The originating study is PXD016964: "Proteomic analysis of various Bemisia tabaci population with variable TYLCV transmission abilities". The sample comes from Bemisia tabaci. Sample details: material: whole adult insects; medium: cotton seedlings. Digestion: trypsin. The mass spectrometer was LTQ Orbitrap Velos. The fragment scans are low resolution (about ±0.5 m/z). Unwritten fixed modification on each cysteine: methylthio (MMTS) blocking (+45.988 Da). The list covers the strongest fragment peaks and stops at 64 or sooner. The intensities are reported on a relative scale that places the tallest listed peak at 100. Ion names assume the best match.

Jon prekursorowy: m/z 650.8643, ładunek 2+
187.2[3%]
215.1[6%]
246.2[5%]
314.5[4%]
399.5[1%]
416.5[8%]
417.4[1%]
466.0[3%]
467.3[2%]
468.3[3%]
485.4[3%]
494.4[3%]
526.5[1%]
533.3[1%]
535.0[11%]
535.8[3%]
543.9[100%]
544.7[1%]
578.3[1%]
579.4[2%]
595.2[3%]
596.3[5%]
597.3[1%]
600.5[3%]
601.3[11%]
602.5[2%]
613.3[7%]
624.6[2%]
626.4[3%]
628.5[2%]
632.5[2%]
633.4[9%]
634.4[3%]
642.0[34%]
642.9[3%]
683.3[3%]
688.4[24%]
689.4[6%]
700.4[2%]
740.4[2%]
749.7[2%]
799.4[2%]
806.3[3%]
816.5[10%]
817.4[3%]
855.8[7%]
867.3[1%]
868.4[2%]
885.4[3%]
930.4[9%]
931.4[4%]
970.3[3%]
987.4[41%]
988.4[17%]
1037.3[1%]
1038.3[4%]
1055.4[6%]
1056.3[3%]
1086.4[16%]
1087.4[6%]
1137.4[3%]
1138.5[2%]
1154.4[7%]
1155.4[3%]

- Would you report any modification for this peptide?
  No reportable modification.

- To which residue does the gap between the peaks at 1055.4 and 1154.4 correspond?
  With a residue mass of 99.1, valine (V) matches the gap of 99.0.

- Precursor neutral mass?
  First m/z − 1.00728, then × 2: 1299.714 Da.

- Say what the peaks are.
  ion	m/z
y2	246.2
y4	416.5
y6	601.3
y7	688.4
y8	816.5
y9	930.4
y10	987.4
y10^2	494.4
y11	1086.4
y11^2	543.9
y12^2	600.5
b2	215.1
b6	613.3
b7	700.4
b9	885.4
b11	1055.4
b12	1154.4
y8-NH3	799.4
y11-H2O^2	535.0
b5-NH3	468.3
b6-H2O	595.2
b6-NH3	596.3
b7-NH3	683.3
b11-NH3	1038.3
b12-NH3	1137.4
a2	187.2
precursor-H2O^2	642.0
y4 isotope	417.4
b6-NH3 isotope	597.3
y6 isotope	602.5
y7 isotope	689.4
y8 isotope	817.4
y9 isotope	931.4
y10 isotope	988.4
b11 isotope	1056.3
y11 isotope	1087.4
b12-NH3 isotope	1138.5
b12 isotope	1155.4

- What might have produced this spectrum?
  TLVGNQSGQGIVK [0.99]

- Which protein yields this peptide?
  11S globulin seed storage protein 2-like protein (BEMITA_LOCUS11087, A0A7S5HFX6), residues 204 to 216.

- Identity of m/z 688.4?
  The ion observed at m/z 688.4 is y7. It represents the last 7 residues (SGQGIVK), charge 1+.